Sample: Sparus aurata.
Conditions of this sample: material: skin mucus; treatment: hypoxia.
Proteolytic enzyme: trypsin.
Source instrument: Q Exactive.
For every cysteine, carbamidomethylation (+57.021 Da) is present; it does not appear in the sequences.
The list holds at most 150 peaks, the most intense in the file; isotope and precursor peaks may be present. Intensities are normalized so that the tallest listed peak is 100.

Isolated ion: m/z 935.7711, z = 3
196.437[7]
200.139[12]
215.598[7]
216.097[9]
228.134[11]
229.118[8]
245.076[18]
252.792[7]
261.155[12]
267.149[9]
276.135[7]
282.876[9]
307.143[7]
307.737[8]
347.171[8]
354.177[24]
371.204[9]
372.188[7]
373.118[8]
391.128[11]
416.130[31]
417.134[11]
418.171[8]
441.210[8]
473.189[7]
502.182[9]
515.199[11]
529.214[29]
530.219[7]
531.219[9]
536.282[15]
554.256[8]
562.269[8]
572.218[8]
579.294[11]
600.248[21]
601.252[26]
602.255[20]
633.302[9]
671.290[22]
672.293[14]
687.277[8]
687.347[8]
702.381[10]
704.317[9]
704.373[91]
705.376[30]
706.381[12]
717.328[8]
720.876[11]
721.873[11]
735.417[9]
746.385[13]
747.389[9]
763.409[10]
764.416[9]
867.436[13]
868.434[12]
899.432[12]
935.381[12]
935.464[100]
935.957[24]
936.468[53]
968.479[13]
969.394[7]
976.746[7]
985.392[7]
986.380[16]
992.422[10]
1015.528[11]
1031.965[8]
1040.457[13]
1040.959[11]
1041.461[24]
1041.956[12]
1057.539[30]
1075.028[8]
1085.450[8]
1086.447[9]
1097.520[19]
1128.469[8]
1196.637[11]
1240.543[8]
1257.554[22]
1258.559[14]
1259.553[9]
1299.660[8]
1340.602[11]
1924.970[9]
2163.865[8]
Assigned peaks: 261.155 y2 +NK, 536.282 y4 +FQ, 704.373 y6 +PA, 867.436 y7 +Y, 968.479 y8 +T, 1097.520 y9 +E, 1257.554 y10 +C, 579.294 b5, 763.409 b7 +AI, 371.204 y3-H2O, 372.188 y3-NH3, 687.347 y6-NH3, 562.269 b5-NH3, 633.302 b6-NH3, 746.385 b7-NH3, 267.149 a2, 735.417 a7, 347.171 AFQ internal, 354.177 PQQ internal, 373.118 CET-H2O internal, 391.128 CET internal, 441.210 SPQQ internal, 705.376 y6 13C, 706.381 y6 13C2, 747.389 b7-NH3 13C, 764.416 b7 13C, 868.434 y7 13C, 1258.559 y10 13C, 1259.553 y10 13C2
Candidate peptides:
1. FFGNLAIMDSPQQVCETYPAFQNK (0.90)
Modified residues: only the fixed ones | Chemical formula: C126H185N31O38S2 | Monoisotopic mass: 2804.2938 Da | Share of listed intensity explained: 34% | Bonds covered: 9 of 23